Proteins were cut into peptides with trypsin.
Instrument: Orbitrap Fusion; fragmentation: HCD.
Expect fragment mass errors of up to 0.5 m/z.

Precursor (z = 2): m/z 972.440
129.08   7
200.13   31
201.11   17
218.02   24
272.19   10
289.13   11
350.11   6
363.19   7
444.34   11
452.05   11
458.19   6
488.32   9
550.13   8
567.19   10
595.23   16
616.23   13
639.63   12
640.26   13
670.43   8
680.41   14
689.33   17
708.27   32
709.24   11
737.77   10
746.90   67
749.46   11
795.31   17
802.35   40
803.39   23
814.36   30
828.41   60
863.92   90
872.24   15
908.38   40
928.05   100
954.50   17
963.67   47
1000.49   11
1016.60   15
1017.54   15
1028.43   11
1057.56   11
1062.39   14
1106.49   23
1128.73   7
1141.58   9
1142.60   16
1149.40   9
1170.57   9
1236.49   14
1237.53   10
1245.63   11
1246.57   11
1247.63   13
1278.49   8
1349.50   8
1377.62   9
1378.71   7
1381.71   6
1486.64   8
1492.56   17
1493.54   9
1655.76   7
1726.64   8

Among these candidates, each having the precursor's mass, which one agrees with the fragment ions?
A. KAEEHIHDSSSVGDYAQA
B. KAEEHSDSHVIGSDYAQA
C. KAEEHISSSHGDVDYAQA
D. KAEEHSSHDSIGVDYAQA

Candidate C. Ion types: b and y; matched: 21 for A, 19 for B, 28 for C and 21 for D.

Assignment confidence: almost certain, 99%
Assigned peaks: b2 (200.13); y2 (218.02); y3 (289.13); y4 (452.05); b4 (458.19); y9^2 (488.32); y5-17 (550.13); y5 (567.19); b5 (595.23); a6 or b13-18^2 (680.41); b13^2 (689.33); b6 (708.27); b6 isotope (709.24); b14^2 (746.90); b7 (795.31); b15^2 (828.41); b16^2 or y16-18^2 (863.92); y17^2 (908.38); b17^2 (928.05); parent-18^2 (963.67); y10 (1062.39); b10 (1106.49); y11 (1149.40); y12 (1236.49); y12 isotope (1237.53); b12 (1278.49); y13 (1349.50); b13 (1377.62); b13 isotope (1378.71); y14 (1486.64); b14 (1492.56); b14 isotope (1493.54); b15 (1655.76)